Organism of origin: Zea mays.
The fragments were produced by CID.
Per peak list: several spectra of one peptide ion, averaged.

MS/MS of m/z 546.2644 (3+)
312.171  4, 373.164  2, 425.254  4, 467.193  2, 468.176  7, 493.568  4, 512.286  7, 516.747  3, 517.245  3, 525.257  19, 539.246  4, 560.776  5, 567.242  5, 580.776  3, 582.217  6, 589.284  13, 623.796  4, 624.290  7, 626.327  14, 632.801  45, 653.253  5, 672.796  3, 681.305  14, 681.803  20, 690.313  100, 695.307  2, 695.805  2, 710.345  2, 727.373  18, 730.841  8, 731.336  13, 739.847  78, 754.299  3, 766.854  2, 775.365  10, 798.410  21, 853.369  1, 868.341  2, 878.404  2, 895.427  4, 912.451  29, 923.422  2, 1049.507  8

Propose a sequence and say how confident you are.
SAVDSGAHNATNSLHR 99%

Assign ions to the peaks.
690.31 → y13^2
739.85 → y14^2
632.80 → y12^2
912.45 → y8
798.41 → y7
681.80 → y13-NH3^2
525.26 → y9^2
727.37 → y6
681.31 → y13-H2O^2
626.33 → y5
731.34 → y14-NH3^2
589.28 → y11^2
775.37 → y15^2
730.84 → y14-H2O^2
1049.51 → y9
512.29 → y4
624.29 → y12-NH3^2
560.78 → y10^2
895.43 → y8-NH3
493.57 → y14^3
312.17 → y2
623.80 → y12-H2O^2
425.25 → y3
580.78 → y11-NH3^2
517.25 → y15^3
516.75 → y9-NH3^2
710.35 → y6-NH3
373.16 → b4
766.85 → y15-NH3^2